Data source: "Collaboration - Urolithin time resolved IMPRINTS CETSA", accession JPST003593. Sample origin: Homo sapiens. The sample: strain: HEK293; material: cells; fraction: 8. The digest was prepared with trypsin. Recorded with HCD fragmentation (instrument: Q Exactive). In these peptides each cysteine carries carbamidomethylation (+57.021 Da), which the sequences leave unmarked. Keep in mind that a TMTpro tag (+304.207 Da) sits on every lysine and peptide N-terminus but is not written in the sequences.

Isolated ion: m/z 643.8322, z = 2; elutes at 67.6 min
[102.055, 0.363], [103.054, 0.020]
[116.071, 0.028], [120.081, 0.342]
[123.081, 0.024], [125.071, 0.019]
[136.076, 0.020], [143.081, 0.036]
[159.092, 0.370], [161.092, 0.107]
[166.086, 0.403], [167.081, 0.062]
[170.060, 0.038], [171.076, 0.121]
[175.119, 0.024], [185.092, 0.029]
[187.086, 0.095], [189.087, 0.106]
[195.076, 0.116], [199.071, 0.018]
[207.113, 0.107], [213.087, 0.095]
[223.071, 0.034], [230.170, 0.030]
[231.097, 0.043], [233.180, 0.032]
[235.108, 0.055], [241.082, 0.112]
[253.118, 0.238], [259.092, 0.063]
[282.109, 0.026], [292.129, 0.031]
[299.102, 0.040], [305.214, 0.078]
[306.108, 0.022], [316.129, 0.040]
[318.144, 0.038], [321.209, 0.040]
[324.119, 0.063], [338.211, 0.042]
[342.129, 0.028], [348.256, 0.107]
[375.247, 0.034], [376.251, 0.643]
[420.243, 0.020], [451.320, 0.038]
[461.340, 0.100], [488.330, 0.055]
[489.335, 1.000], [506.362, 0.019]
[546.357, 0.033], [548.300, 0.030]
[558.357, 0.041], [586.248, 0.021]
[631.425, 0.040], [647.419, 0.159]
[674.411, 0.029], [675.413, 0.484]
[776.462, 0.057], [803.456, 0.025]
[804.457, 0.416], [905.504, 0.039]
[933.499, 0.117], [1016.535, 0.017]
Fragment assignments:
ion	m/z
immonium E	102.055
immonium F	120.081
immonium W	159.092
internal-TS-CO	161.092
y1	166.086
internal-TS-H2O	171.076
internal-TS	189.087
internal-ET-H2O	213.087
internal-ET	231.097
y2-H2O	235.108
internal-EE-H2O	241.082
y2	253.118
internal-EE	259.092
whole tag	305.214
internal-WE	316.129
a1	348.256
b1	376.251
a2	461.340
b2	489.335
a3	647.419
b3	675.413
a4	776.462
b4	804.457
a5	905.504
b5	933.499
b6-H2O	1016.535
Best candidate: ALWEETSF
Assignment confidence: secure
Chemical formula: C54[13C]7H88N10[15N]2O18
Monoisotopic mass: 1285.6515 Da
Explained intensity: 80%
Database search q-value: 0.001
Taxon: Homo sapiens
Observed mass: 1285.650 Da
Specificity: one end was not made by the enzyme
Residues whose order the peaks leave open: none